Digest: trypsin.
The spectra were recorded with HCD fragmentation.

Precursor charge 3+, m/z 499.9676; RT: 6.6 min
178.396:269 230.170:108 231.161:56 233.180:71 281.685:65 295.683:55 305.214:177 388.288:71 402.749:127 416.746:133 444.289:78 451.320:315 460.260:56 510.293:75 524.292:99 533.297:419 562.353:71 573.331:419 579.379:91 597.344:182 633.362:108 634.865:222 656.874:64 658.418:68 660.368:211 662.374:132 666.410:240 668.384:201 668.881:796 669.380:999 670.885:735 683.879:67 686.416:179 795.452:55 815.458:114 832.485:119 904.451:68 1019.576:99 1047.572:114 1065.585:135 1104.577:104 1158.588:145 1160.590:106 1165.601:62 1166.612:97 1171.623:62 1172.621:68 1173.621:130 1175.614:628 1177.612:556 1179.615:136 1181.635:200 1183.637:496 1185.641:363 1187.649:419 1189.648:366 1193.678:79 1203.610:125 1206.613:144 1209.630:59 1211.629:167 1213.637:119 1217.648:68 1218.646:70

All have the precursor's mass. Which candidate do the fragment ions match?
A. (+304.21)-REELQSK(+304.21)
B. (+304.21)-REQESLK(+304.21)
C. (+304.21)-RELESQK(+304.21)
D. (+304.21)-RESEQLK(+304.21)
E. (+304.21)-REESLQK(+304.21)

C, namely (+304.21)-RELESQK(+304.21).

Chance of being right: 99%
Explained peaks: 231.161: b1^2 | 295.683: b2^2 | 305.214: tag ion | 416.746: b4^2 | 451.320: y1 | 460.260: b5^2 | 510.293: y6-18^2 | 524.292: b6^2 | 573.331: b2-17 | 579.379: y2 | 666.410: y3 | 686.416: b3-17 | 795.452: y4 | 815.458: b4-17 | 832.485: b4 | 1019.576: y6-18 | 1047.572: b6